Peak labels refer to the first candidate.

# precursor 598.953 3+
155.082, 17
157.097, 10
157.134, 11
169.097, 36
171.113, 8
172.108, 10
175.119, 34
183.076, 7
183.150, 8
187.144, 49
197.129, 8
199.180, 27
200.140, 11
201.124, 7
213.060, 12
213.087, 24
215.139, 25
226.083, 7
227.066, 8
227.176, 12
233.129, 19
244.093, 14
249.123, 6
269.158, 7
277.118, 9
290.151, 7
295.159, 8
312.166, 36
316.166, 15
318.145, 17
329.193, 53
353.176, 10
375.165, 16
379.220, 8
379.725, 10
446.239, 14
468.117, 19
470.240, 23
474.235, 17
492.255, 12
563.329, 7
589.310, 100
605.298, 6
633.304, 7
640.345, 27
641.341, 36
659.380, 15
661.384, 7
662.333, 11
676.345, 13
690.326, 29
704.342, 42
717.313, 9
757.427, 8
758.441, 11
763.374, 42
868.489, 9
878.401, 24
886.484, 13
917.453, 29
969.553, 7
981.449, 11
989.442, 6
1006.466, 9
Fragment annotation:
  589.31 y5
  329.19 y3
  763.37 y7
  312.17 y3-NH3
  169.10 b2
  175.12 y1
  690.33 b7
  917.45 b9
  878.40 y8
  470.24 b5
  474.24 internal PGYGV
  155.08 internal PG
  318.15 internal PGY
  375.17 internal PGYG
  316.17 b3
  244.09 internal QD
  676.35 y6
  492.26 y4
  662.33 a7
  157.10 internal GV
  1006.47 y9
  295.16 y5(2+)
  633.30 b6
  989.44 y9-NH3
Hits:
1. PAFPGYGVQDSSPYPGR [0.99]
PTMs: none
Elemental formula: C82H115N21O25
Calculated monoisotopic mass: 1793.8373 Da
Bonds covered: 13 of 16
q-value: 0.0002
Protein's organism: Homo sapiens
Order not shown by the fragments: P1-A2, P4-G5, P15-G16

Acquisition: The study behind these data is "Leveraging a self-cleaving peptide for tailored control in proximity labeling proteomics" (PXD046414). The specimen is from Homo sapiens. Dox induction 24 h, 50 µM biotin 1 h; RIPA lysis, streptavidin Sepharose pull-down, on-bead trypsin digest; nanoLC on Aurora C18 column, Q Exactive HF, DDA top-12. Sample details: material: cells; extract: streptavidin pull-down of biotinylated proteins. The digest was prepared with trypsin. The experiment used Q Exactive HF as its mass spectrometer. Processing: isotope clusters collapsed and converted to charge 1; other peaks left as measured.